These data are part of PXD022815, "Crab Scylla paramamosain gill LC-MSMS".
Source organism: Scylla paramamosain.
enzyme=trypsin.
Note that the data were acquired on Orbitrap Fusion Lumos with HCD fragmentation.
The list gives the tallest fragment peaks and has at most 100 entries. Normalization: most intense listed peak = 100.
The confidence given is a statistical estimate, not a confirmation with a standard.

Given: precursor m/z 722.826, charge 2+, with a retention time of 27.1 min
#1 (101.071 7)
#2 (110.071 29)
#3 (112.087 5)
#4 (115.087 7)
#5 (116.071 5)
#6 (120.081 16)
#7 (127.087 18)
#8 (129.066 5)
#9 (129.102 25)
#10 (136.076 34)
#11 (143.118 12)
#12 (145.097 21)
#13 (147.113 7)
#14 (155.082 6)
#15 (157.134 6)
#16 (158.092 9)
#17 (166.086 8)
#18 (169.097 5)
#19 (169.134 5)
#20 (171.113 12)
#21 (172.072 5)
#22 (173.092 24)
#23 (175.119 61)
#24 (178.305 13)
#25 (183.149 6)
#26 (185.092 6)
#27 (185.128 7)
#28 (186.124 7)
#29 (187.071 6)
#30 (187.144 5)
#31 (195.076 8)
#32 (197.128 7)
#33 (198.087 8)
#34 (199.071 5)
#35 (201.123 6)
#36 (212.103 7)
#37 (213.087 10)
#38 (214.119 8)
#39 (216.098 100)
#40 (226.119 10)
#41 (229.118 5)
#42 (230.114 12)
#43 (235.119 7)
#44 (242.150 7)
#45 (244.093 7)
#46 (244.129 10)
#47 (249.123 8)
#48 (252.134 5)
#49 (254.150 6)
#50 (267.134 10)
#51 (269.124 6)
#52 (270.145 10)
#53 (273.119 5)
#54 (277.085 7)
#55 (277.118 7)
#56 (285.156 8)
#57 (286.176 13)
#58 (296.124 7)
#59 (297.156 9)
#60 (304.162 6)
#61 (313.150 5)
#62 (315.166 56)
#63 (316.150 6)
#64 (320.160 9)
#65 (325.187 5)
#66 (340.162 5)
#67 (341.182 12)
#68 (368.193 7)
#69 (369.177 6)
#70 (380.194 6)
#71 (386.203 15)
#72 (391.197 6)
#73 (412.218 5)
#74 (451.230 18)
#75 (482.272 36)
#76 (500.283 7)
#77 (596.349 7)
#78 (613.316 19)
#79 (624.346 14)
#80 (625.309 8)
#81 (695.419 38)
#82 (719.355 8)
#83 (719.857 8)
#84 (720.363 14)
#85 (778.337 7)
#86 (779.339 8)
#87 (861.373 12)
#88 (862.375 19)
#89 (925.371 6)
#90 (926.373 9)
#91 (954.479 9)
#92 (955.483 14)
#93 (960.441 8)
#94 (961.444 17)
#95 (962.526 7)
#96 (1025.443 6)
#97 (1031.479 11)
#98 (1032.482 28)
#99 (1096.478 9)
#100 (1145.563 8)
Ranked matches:
#1 TAIAVM(+15.99)EM(+15.99)DFER: 0.90
Mods: oxidation on M6 and oxidation on M8 | Chemical formula: C60H97N15O22S2 | Explained intensity: 16% | Backbone bonds with an ion: 5 of 11 | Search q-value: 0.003
Peak annotations: 112.09 is imm R-NH3, 120.08 is imm F, 145.10 is a2, 155.08 is b2-H2O, 158.09 is y1-NH3, 173.09 is b2, 175.12 is y1, 286.18 is b3, 304.16 is y2, 451.23 is y3, 778.34 is y6-CH4SO, 925.37 is y7-CH4SO